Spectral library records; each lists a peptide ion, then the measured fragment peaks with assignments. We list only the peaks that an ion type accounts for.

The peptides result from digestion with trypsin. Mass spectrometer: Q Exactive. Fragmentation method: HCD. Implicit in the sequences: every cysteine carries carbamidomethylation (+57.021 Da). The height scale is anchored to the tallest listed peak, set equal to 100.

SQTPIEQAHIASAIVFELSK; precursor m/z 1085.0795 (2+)
110.071(17) "immonium H"
120.080(60) "immonium F"
129.102(51) "y1-H2O+"
147.112(30) "y1+"
183.148(33) "int. PI-CO"
188.102(10) "a2+"
199.071(18) "b2-NH3+"
211.144(33) "int. PI"
216.097(100) "b2+"
216.133(21) "y2-H2O+"
219.148(15) "int. VF-CO"
234.144(77) "y2+"
247.144(14) "int. VF"
249.122(20) "int. FE-CO"
277.117(23) "int. FE"
317.145(44) "b3+"
340.184(47) "int. PIE"
347.227(59) "y3+"
376.186(17) "int. VFE"
441.233(15) "int. TPIE"
458.260(17) "y4-H2O+"
468.242(26) "int. PIEQ"
476.268(31) "y4+"
539.276(13) "int. PIEQA"
623.337(48) "y5+"
658.834(17) "b13-H2O++"
676.335(16) "int. PIEQAH"
715.369(16) "b14-H2O++"
722.398(27) "y6+"
927.012(51) "y17++"
964.484(19) "a9+"
968.524(15) "b18++"
977.527(15) "y18++"
978.020(30) "y18++ iso1"
992.470(20) "b9+"
1064.595(51) "y10+"
1105.554(16) "b10+"
1314.732(22) "y12+"
Conf.: near certain

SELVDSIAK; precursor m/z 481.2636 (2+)
102.055(4) "immonium E"
129.102(13) "y1-H2O+"
130.085(9) "y1-NH3+"
147.113(18) "y1+"
185.164(15) "int. LV-CO"
189.086(100) "a2+"
200.138(6) "y2-H2O+"
203.064(5) "int. DS"
213.159(7) "int. LV"
215.103(4) "int. VD"
217.081(85) "b2+"
218.149(31) "y2+"
284.123(8) "int. VDS-H2O"
298.139(12) "int. DSI-H2O"
302.134(8) "int. VDS"
316.150(8) "int. DSI"
330.165(9) "b3+"
331.231(6) "y3+"
387.185(9) "int. DSIA"
415.218(11) "int. LVDS"
418.265(21) "y4+"
533.293(28) "y5+"
632.361(29) "y6+"
745.442(36) "y7+"
Conf.: near certain